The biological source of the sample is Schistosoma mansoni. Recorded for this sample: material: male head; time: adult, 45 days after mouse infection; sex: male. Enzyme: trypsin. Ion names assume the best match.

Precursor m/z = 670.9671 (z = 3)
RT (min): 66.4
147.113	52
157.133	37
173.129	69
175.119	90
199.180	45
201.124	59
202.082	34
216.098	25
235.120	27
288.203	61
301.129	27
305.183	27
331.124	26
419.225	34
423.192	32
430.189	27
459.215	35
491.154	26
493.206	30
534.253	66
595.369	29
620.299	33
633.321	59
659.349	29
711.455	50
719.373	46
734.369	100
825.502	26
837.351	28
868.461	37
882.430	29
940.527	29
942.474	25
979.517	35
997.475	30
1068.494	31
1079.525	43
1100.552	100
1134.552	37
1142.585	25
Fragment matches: y7 at 734.369, y5 at 534.253, y6 at 633.321, y1 at 147.113, y4 at 419.225, y3 at 305.183, int NTD at 331.124, int C[Carbamidomethyl]NTD at 491.154
Putative IDs: {"TQC[Carbamidomethyl]NTDLC[Carbamidomethyl]NGLTVDNTGK": "90%"}
Modified residues: carbamidomethylation on C3 and carbamidomethylation on C8
Elemental formula: C78H131N25O33S2
Monoisotopic mass: 2009.8783 Da
Error: +0.6 ppm
Explained intensity: 24%
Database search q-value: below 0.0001
Precursor neutral mass: 2009.879 Da